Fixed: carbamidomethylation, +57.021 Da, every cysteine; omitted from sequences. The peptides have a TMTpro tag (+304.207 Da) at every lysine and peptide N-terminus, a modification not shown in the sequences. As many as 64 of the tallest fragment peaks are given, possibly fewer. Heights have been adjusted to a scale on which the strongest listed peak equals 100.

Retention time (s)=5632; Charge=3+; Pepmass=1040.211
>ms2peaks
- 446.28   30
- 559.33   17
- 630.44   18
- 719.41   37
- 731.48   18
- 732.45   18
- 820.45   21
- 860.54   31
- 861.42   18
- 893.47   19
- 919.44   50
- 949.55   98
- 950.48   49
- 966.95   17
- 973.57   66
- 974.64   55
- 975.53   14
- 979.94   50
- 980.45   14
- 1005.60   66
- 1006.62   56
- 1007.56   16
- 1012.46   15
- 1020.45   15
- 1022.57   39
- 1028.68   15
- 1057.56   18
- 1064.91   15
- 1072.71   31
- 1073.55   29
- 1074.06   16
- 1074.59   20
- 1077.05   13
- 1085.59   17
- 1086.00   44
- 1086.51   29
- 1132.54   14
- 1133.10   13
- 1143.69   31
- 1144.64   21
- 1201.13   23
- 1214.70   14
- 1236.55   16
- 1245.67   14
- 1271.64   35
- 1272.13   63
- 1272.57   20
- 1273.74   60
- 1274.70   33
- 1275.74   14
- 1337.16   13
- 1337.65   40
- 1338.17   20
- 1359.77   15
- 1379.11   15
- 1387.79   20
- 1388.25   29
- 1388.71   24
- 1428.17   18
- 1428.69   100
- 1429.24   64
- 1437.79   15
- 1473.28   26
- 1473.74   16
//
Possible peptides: {"LDSVTEGPGINDNGSGSAAVLETALTVAR": "99%"}
PTMs: only the fixed ones
Intensity explained: 42%
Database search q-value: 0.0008
From protein: Aminopeptidase Y (Arg, Lys, Leu preference) (KY5_4733c, A0A291QDH2)
Protein positions: 130-158
Species: Streptomyces formicae
Order not shown by the fragments: L1-V4, G7-G9, D12-S17, T26-R29
Annotated peaks: 446.28 -> y4, 559.33 -> y5, 630.44 -> y6, 731.48 -> y7, 860.54 -> y8, 973.57 -> y9, 1072.71 -> y10, 1143.69 -> y11, 1214.70 -> y12, 979.94 -> y20++, 1086.00 -> y23++, 719.41 -> b4, 820.45 -> b5, 949.55 -> b6, 1273.74 -> b10, 1387.79 -> b11, 1337.65 -> b25++, 1271.64 -> b24-H2O++, 1359.77 -> a11, 861.42 -> y8 iso1, 950.48 -> b6 iso1, 1144.64 -> y11 iso1, 1274.70 -> b10 iso1

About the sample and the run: The sample derives from Streptomyces formicae. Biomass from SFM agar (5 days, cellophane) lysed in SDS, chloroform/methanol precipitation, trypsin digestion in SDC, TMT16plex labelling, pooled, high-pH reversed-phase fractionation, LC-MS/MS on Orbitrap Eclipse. Recorded for this sample: material: whole-cell biomass; medium: SFM agar; time: 5 days growth. Proteolysis was carried out with trypsin. The instrument was Orbitrap Eclipse, and the fragmentation method was CID. Fragment masses are of low resolution, good to about 0.5 m/z.